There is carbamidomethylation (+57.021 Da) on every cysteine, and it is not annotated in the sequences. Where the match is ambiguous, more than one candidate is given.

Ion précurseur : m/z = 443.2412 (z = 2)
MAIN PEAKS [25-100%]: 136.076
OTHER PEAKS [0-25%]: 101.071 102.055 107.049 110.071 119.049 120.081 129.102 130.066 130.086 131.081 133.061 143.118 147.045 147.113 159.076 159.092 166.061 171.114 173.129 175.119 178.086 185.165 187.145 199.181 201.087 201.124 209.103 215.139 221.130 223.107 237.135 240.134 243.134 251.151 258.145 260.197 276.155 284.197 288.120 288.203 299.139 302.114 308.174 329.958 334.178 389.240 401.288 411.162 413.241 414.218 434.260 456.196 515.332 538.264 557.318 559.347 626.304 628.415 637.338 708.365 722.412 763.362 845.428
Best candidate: YYGILEK, 0.99
Mods: none
Calculated mass: 884.4644 Da
Error: +3.9 ppm
Bond coverage: 5 of 6
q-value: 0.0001
Neutral mass: 884.468 Da
Stretches of unproven order: G3-I4
Peak labels: y1+ = 147.11, y2+ = 276.16, y3+ = 389.24, y5+ = 559.35, y6+ = 722.41, y1-H2O+ = 129.10, y1-NH3+ = 130.09, y2-H2O+ = 258.15, a2+ = 299.14, GI-CO internal = 143.12, GI internal = 171.11, LE-CO internal = 215.14, LE internal = 243.13, GIL internal = 284.20, YGI internal = 334.18, GILE internal = 413.24, E immonium = 102.06, Y immonium = 136.08

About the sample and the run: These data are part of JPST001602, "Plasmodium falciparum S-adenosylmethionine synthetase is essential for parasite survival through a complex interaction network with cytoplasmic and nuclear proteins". The sample: organism: Plasmodium falciparum; strain: NF54; extract: streptavidin pull-down of biotinylated proteins; method: nanoLC-MS/MS Orbitrap Exploris 480 DDA positive mode. The protease here was trypsin. The peptide ions were fragmented by HCD.